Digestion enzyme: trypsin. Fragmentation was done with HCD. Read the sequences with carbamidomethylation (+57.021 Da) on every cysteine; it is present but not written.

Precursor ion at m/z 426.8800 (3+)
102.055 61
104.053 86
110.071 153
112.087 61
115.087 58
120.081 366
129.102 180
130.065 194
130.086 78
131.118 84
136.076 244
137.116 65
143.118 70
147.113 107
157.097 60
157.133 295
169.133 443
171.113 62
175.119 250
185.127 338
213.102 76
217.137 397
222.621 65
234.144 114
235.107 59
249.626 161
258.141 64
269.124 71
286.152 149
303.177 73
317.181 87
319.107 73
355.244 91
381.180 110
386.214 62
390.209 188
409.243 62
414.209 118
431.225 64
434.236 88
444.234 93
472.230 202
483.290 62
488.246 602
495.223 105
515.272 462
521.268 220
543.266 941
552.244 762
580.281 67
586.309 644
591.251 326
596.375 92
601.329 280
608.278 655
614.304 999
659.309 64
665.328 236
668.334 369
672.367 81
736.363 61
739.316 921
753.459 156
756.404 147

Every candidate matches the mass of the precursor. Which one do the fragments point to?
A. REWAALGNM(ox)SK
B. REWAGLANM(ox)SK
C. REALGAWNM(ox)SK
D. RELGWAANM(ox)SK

A fits best.

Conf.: 99%
Fragment assignments:
- 614.304: b5
- 543.266: b4
- 552.244: y5
- 586.309: a5
- 488.246: y5-CH4SO
- 515.272: a4
- 601.329: y6-CH4SO
- 665.328: y6
- 472.230: b3
- 129.102: y1-H2O
- 286.152: b2
- 234.144: y2
- 381.180: y3
- 147.113: y1
- 495.223: y4
- 444.234: a3
- 317.181: y3-CH4SO
- 104.053: M immonium
- 672.367: y7-CH4SO
- 130.086: y1-NH3
- 319.107: int. GNM(ox)
- 269.124: b2-NH3
- 431.225: y4-CH4SO
- 736.363: y7
- 112.087: R-NH3 immonium
- 102.055: E immonium